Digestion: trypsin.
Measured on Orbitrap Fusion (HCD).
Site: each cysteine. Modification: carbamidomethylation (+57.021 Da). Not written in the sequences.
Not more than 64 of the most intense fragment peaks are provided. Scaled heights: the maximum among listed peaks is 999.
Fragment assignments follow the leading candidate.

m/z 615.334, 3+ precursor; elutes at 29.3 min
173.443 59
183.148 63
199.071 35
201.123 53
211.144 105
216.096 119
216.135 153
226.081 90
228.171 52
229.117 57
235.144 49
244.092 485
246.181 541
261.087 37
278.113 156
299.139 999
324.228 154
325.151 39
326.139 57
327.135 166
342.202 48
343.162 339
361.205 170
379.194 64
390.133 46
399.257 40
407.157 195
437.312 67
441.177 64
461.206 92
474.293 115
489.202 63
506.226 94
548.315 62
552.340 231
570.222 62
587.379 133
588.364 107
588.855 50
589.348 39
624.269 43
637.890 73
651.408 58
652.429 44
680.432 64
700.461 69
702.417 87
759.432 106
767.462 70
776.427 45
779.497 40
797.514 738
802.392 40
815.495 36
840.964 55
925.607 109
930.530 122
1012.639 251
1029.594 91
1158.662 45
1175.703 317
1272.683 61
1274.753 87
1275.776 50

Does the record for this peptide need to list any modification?
No, nothing to report.

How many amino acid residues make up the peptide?
15 amino acid residues.

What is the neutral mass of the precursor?
Multiplying (m/z − 1.00728) by 3 gives a neutral mass of 1842.980 Da.

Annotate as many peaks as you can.
183.148: internal PL-CO, 201.123: internal EV-CO, 211.144: internal PL, 216.096: internal NE-CO, 216.135: internal SK, 226.081: internal NE-H2O, 228.171: y2-H2O, 229.117: internal EV, 244.092: internal NE, 246.181: y2, 278.113: internal YN, 299.139: a2, 324.228: internal PLL, 325.151: internal NEV-H2O, 327.135: b2, 342.202: internal LID, 343.162: internal NEV, 361.205: y3, 399.257: y7++, 407.157: internal YNE, 437.312: internal PLLI, 441.177: b3, 474.293: y4, 506.226: internal YNEV, 552.340: internal PLLID, 570.222: b4, 587.379: y5, 637.890: y11++, 651.408: internal PLLIDV, 700.461: y6, 702.417: y12++, 759.432: y13++, 779.497: y7-H2O, 797.514: y7, 840.964: y14++, 925.607: y8, 1012.639: y9, 1175.703: y10

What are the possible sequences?
YYNEVYSKPLLIDVK, confident

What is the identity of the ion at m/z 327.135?
m/z 327.135 corresponds to b2, i.e. the first 2 residues (YY), charge 1+.

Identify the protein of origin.
Nucleotide sugar dehydrogenase (wbtE, D5RFH2), residues 401 to 415.